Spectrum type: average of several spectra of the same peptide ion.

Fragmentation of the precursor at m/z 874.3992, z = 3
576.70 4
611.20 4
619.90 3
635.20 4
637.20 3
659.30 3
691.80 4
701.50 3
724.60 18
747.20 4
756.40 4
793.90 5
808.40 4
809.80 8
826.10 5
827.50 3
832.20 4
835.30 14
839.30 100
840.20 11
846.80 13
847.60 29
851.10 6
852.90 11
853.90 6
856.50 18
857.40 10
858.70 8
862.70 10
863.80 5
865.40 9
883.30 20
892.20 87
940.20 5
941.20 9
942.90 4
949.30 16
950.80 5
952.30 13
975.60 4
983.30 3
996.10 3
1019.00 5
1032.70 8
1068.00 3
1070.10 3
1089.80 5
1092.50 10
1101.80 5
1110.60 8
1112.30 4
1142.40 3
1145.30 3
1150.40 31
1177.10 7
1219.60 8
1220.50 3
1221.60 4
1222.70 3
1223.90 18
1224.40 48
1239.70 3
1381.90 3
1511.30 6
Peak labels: 691.80 (b11^2), 724.60 (y6), 756.40 (b12^2), 835.30 (b14^2), 839.30 (y7), 840.20 (y7 13C), 892.20 (b15^2), 949.30 (b16^2), 952.30 (y8), 1092.50 (y10-18), 1110.60 (y10), 1150.40 (b20^2), 1219.60 (b10), 1220.50 (b10 13C), 1224.40 (b21^2), 1239.70 (y11)
Top hit: HIFLEDDYDAYEGTLDPASFFR
Probability correct: 90%
Chemical formula: C121H165N27O39
Source protein: GTPase-activating protein gyp2 (gyp2, O94711)
Protein positions: 6-27
Protein's organism: Schizosaccharomyces pombe
Order not shown by the fragments: H1-A10, G13-T14, P17-F20

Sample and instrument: Sample source (organism): Schizosaccharomyces pombe. The spectra were recorded with CID fragmentation. The fragment scans are low resolution (about ±0.5 m/z).